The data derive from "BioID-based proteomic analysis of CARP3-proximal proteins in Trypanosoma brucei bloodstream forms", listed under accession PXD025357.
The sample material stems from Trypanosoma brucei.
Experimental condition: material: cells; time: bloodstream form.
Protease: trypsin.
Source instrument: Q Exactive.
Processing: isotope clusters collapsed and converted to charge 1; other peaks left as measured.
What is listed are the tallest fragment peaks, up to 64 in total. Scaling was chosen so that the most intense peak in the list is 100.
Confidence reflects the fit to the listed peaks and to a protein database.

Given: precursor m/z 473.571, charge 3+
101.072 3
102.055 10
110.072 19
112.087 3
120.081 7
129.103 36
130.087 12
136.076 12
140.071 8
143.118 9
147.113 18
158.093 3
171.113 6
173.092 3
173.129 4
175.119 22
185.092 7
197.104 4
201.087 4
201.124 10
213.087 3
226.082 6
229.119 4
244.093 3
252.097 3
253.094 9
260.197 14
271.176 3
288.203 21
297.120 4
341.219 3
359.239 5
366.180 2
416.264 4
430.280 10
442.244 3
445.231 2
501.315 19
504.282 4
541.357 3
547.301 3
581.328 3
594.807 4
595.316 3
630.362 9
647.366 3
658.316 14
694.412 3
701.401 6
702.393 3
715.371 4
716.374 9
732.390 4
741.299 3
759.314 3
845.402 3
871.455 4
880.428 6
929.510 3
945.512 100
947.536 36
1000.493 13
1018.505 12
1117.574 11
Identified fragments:
147.113: y1 +K
260.197: y2 +L
445.231: y7++
1018.505: y8 +E
1117.574: y9 +V
594.807: y10++ +A
129.103: y1-H2O
130.087: y1-NH3
871.455: y7-H2O
1000.493: y8-H2O
213.087: b2-H2O
102.055: a1
101.072: Q immonium
Peptide call: ETAVEEEKQDLK [99%]
Chemical formula: C59H99N15O25 | Theoretical neutral mass: 1417.6937 Da | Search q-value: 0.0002 | Protein match: Uncharacterized protein (Tb11.01.6610, Q381T8) | Position in protein: 203-214 | Precursor neutral mass: 1417.691 Da